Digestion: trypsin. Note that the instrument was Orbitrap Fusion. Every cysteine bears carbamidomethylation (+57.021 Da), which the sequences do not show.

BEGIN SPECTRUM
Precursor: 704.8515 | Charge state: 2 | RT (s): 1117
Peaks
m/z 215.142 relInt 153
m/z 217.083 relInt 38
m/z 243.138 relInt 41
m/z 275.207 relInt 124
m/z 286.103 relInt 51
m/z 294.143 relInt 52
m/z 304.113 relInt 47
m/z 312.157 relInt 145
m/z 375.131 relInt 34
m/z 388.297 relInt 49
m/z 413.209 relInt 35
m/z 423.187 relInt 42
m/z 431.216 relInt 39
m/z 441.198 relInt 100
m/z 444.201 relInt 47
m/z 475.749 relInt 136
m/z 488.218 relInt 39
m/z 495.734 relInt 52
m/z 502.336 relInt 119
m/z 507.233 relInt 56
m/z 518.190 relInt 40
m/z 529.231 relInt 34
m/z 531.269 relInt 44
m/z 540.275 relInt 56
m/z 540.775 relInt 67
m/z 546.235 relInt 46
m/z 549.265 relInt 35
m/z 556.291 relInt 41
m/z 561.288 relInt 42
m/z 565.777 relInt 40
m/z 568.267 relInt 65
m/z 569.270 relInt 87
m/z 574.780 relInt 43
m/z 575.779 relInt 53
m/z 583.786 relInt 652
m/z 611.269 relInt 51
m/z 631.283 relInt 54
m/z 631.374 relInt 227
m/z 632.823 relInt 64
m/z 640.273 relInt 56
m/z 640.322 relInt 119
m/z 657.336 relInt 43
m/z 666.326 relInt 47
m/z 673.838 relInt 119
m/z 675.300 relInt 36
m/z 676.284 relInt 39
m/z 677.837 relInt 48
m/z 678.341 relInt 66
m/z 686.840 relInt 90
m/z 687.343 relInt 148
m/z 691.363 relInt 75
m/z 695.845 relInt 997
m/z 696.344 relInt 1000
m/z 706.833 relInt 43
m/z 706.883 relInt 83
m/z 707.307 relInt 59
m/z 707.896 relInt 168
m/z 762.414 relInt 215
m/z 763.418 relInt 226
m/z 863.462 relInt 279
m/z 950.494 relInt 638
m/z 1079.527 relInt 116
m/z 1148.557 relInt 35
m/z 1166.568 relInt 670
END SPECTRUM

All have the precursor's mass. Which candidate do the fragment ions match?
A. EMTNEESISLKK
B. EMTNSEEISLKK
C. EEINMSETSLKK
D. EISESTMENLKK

D fits best. Count the b and y ions that match: 3 for A, 3 for B, 3 for C and 14 for D.

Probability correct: 99%
Explained peaks:
  275.207 y2
  388.297 y3
  502.336 y4
  631.374 y5
  762.414 y6
  863.462 y7
  950.494 y8
  475.749 y8^2+
  1079.527 y9
  540.275 y9^2+
  1166.568 y10
  583.786 y10^2+
  640.322 y11^2+
  546.235 b5
  531.269 y9-18^2+
  1148.557 y10-18
  574.780 y10-18^2+
  312.157 b3-18
  441.198 b4-18
  215.142 a2
  695.845 p-18^2+
  696.344 p-17^2+
  217.083 internal-SE
  286.103 internal-SES-18
  304.113 internal-SES
  375.131 internal-MEN
  488.218 internal-MENL
  540.775 y9^2+ 13C